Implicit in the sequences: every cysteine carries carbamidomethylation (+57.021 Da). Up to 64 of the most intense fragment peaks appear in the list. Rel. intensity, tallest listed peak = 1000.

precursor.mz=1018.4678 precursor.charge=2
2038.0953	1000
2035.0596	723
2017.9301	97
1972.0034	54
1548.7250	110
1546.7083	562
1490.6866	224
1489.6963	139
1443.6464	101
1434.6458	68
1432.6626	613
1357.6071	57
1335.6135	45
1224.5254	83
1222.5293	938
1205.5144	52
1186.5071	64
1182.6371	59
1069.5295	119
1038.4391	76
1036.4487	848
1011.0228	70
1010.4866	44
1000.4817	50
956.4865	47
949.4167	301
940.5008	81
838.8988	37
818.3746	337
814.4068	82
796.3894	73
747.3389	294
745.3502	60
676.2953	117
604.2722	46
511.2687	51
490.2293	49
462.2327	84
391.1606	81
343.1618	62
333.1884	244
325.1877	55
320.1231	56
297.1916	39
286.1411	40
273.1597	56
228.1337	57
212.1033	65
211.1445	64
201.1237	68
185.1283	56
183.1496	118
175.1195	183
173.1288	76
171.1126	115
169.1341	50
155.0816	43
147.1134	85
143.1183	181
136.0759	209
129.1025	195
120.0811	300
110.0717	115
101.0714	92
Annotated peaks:
- 1222.5293: y11
- 1036.4487: y10
- 1432.6626: y13
- 1546.7083: y15
- 818.3746: y8
- 949.4167: y9
- 120.0811: imm. F
- 747.3389: y7
- 333.1884: y3
- 175.1195: y1
- 143.1183: a2
- 1489.6963: y14
- 183.1496: internal-PI-CO
- 676.2953: y6
- 171.1126: b2
- 462.2327: a5
- 814.4068: b9
- 212.1033: internal-GGP
- 211.1445: internal-PI
- 343.1618: b4
- 745.3502: y14++
- 320.1231: internal-DGF
- 325.1877: internal-GGPI
- 1205.5144: y11-NH3
- 1000.4817: b10
- 490.2293: b5
- 604.2722: b7
- 1335.6135: y12
- 155.0816: internal-GP
- 286.1411: b3
Candidate sequences:
1) AVDGFGGPIWSMAANNDGTR | almost certain
Modified residues: none
Molecular formula: C87H130N26O29S
Matched intensity: 58%
Bonds covered: 15 of 19
Protein match: UTP4 small subunit processome component (UTP4, A0A8V0XWI9)
Position in protein: 89-108
Measured neutral mass: 2034.921 Da
Order not shown by the fragments: A1-V2, N15-D17, G18-T19

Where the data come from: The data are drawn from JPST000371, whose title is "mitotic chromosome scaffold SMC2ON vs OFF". Sample from Gallus gallus. Conditions of this sample: material: mitotic chromosome scaffold; silac mix: SMC2 on versus SMC2 off. Digestion: trypsin. The peptides were measured on LTQ Orbitrap Velos.